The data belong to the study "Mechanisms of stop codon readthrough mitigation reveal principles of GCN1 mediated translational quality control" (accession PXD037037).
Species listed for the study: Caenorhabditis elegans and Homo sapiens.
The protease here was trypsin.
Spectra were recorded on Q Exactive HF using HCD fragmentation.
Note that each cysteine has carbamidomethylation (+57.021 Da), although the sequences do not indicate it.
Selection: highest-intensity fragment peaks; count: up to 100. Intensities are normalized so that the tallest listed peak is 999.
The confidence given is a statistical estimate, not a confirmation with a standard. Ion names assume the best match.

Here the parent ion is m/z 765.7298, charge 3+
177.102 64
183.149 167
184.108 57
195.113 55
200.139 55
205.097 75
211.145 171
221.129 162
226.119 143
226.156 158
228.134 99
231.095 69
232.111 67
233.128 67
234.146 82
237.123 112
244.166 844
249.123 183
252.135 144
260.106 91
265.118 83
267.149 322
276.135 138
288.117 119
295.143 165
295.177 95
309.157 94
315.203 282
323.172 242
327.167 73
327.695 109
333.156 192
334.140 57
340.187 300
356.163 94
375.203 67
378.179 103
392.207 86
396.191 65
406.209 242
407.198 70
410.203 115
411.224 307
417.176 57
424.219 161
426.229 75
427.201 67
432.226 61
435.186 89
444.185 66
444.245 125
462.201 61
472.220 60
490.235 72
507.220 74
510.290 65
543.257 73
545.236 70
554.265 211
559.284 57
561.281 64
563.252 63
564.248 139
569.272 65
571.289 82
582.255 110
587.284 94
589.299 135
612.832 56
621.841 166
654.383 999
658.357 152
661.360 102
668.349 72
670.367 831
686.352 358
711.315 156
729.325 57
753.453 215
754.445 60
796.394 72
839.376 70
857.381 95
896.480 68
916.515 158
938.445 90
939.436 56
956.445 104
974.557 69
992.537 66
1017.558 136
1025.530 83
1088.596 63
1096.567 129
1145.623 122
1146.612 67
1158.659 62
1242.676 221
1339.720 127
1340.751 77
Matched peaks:
ion	m/z
y6+	654.383
y2+	244.166
y13++	670.367
a2+	267.149
internal PIEA	411.224
internal PIE	340.187
y3+	315.203
internal PPGA	323.172
y12+	1242.676
y7+	753.453
a5+	554.265
internal GFQ	333.156
internal FT	249.123
internal PI	211.145
internal PI-CO	183.149
y12++	621.841
b2+	295.143
internal FT-CO	221.129
internal PPGAT	424.219
y2-H2O+	226.156
y8+	916.515
b6-H2O+	711.315
internal PPG	252.135
internal PGA	226.119
b5-H2O+	564.248
internal FQ	276.135
y9+	1017.558
internal PGATYV	589.299
y13+	1339.720
y4+	444.245
y11+	1145.623
internal TEG	288.117
internal TY-CO	237.123
b5+	582.255
y6++	327.695
b8+	956.445
b3-H2O+	378.179
y13-H2O++	661.360
internal QV	228.134
b7+	857.381
internal PPGATY	587.284
b8-H2O+	938.445
internal FTEG	435.186
internal TY	265.118
internal GF	205.097
y4-H2O+	426.229
b4-H2O+	507.220
internal PGAT	327.167
b7-H2O+	839.376
internal FQV	375.203
b3+	396.191
internal GF-CO	177.102
y10+	1088.596
internal EGFQ	462.201
internal GFQV	432.226
internal EGF	334.140
b6+	729.325
y12-H2O++	612.832
b8-NH3+	939.436
internal QV-CO	200.139
internal PP	195.113
Assignment: FFTEGFQVPPGATYVPIEAPK, probability 0.99
Modifications: none
Precursor mass error: +2.3 ppm
Intensity explained: 75%
Cleavages seen: 16 of 20
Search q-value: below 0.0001
Order taken from the database: E4-G5, P16-I17, P20-K21